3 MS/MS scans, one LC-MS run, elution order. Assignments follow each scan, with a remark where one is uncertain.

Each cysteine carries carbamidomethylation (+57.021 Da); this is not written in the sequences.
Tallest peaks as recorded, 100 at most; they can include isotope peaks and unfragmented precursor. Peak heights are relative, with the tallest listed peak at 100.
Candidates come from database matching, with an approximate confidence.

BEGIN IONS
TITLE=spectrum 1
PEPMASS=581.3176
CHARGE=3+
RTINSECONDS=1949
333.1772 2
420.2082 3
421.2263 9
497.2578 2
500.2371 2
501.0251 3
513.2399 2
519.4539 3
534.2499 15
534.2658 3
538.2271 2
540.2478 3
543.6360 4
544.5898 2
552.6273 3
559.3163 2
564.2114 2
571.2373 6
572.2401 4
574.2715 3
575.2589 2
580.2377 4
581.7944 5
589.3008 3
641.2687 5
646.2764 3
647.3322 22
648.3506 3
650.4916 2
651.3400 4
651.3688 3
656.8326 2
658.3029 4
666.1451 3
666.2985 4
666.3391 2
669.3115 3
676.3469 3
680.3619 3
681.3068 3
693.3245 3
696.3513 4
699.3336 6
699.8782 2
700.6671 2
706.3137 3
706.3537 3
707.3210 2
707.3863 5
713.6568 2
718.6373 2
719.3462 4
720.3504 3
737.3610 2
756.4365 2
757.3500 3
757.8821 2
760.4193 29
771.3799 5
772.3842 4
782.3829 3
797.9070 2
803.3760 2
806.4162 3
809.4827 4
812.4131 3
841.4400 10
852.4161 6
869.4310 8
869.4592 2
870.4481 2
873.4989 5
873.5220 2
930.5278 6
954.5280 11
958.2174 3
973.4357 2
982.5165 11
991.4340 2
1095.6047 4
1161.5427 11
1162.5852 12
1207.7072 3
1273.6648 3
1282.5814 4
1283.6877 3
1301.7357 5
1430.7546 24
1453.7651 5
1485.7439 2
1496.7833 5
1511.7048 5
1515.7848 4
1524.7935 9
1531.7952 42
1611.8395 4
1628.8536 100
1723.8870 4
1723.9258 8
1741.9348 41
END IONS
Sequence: LPTEQDKGIILNSDAK (confidence 99%)
Assigned peaks: 333.1772 (y3) | 420.2082 (y4) | 534.2499 (y5) | 571.2373 (internal PTEQD) | 572.2401 (internal PTEQD 13C) | 647.3322 (y6) | 651.3688 (y12 2+) | 666.2985 (b6-H2O) | 699.3336 (internal PTEQDK) | 757.8821 (y14-NH3 2+) | 760.4193 (y7) | 806.4162 (y15-NH3 2+) | 812.4131 (b7) | 841.4400 (a8) | 852.4161 (b8-NH3) | 869.4310 (b8) | 873.4989 (y8) | 930.5278 (y9) | 954.5280 (a9) | 982.5165 (b9) | 1095.6047 (b10) | 1283.6877 (y12-H2O) | 1430.7546 (y13) | 1524.7935 (b14) | 1531.7952 (y14) | 1611.8395 (y15-NH3) | 1628.8536 (y15) | 1741.9348 (p)

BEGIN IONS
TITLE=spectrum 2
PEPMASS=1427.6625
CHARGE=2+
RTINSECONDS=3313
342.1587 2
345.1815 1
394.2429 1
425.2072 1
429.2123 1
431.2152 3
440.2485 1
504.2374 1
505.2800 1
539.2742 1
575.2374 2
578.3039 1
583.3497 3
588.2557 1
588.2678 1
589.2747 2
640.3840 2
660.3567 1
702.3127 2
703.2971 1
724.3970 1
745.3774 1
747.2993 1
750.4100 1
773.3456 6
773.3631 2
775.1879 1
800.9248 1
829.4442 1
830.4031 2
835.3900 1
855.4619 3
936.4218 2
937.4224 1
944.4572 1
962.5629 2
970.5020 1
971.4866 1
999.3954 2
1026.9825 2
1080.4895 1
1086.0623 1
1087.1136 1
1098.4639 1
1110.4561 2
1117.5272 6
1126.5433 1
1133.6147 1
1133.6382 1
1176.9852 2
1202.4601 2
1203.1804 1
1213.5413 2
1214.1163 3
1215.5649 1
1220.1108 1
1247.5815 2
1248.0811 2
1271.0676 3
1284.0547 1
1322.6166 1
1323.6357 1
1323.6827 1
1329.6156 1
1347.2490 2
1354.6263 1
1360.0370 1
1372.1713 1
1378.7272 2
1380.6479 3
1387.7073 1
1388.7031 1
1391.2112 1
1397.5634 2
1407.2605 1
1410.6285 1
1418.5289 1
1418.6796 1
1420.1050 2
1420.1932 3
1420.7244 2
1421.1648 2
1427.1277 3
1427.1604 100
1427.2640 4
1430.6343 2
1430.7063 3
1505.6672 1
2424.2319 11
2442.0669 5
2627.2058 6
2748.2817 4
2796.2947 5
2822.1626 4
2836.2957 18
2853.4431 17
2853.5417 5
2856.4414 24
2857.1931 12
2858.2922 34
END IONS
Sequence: LAN[+0.9840]LVAGTDDFPNVGFNTAYANYYDK (confidence 55%); or LANLVAGTDDFPN[+0.9840]VGFNTAYANYYDK (confidence 10%)
The fragments leave the site open.
Assigned peaks for the first candidate: 425.2072 (y3) | 583.3497 (b6) | 588.2678 (y4) | 702.3127 (y5) | 724.3970 (b8-NH3) | 773.3456 (y6) | 936.4218 (y7) | 937.4224 (y7 13C) | 971.4866 (b10) | 1215.5649 (b12) | 1329.6156 (b13) | 1418.6796 (p-H2O 2+) | 2442.0669 (y22)

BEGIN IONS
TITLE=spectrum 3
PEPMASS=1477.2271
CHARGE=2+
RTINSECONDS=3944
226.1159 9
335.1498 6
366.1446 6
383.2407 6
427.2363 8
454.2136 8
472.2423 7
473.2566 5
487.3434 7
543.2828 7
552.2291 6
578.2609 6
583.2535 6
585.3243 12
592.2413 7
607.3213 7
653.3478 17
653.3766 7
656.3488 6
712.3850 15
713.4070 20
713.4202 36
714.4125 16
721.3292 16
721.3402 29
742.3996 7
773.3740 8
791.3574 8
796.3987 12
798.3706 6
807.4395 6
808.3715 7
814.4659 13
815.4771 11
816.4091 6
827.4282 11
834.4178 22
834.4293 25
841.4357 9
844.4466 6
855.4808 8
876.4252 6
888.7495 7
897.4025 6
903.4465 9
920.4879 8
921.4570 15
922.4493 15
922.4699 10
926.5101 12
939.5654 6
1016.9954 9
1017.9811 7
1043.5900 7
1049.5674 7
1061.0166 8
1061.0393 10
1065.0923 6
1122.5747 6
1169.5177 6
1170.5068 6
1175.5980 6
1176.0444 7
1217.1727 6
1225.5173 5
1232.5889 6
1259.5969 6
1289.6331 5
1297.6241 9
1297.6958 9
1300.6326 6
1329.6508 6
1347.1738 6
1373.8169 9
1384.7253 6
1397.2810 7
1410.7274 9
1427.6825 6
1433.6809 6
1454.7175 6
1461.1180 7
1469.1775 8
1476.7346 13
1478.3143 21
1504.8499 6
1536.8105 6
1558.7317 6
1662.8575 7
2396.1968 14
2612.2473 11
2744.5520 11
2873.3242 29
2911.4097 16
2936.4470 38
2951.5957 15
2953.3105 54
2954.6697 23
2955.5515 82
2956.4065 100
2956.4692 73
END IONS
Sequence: DILTDYLSPEFIQ[+0.9840]DMQTQTPEQIVK (confidence 50%); or DILTDYLSPEFIQDMQ[+0.9840]TQTPEQIVK (confidence 30%); or DILTDYLSPEFIQDMQTQ[+0.9840]TPEQIVK (confidence 5%)
The fragments leave the site open.
Assigned peaks for the first candidate: 713.4202 (y6) | 721.3402 (b6) | 814.4659 (y7) | 816.4091 (b7-H2O) | 834.4293 (b7) | 903.4465 (b8-H2O) | 921.4570 (b8) | 1016.9954 (y17 2+) | 1043.5900 (y9) | 1297.6241 (y22-H2O 2+) | 1410.7274 (y24-H2O 2+) | 2396.1968 (y20) | 2612.2473 (y22)

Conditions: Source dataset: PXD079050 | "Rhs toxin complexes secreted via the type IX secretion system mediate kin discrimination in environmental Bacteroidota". The material is from Chryseobacterium nematophagum. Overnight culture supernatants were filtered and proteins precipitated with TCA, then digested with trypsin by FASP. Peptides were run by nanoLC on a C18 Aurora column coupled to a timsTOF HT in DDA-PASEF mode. Recorded for this sample: material: culture supernatant (secreted proteins); time: overnight culture; extract: TCA precipitation. For digestion, trypsin was used. The spectra were recorded on timsTOF HT.